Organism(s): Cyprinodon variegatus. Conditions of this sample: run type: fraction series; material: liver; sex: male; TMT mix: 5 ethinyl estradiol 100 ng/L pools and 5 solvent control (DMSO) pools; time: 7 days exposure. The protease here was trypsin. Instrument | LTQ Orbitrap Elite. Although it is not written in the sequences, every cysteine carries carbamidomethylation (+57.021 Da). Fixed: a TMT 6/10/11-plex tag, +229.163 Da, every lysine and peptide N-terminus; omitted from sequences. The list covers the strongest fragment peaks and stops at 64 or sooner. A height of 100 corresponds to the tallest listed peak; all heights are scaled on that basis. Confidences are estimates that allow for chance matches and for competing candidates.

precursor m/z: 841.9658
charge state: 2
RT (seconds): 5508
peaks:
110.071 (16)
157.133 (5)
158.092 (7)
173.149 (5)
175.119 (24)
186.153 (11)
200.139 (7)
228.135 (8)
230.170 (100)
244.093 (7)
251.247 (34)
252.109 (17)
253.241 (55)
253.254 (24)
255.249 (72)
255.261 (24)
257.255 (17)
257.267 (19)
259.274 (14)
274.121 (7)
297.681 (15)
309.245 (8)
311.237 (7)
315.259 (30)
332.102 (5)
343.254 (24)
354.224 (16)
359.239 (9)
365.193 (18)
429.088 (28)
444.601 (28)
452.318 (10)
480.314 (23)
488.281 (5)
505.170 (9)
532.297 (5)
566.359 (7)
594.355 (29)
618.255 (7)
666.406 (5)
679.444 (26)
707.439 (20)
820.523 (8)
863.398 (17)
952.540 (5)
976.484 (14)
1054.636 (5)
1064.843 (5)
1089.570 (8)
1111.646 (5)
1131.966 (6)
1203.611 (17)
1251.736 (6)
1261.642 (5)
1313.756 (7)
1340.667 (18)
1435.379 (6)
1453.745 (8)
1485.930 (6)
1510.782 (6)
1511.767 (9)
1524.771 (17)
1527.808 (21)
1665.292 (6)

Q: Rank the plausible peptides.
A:
  LHNIICTNELAR (99%)

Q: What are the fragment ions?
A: imm. H (110.071), y(1)-NH3 (158.092), y(1) (175.119), tag ion (230.170), a(1) (315.259), b(1) (343.254), y(3) (359.239), internal-HNI (365.193), a(2) (452.318), b(2) (480.314), y(4) (488.281), internal-CTNE (505.170), b(7)-H2O^2 (532.297), a(3) (566.359), b(3) (594.355), a(4) (679.444), b(4) (707.439), b(5) (820.523), y(7) (863.398), y(8) (976.484), y(9) (1089.570), y(10) (1203.611), y(11) (1340.667)

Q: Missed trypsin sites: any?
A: No site was missed.

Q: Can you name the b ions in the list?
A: b1, b2, b3, b4 and b5.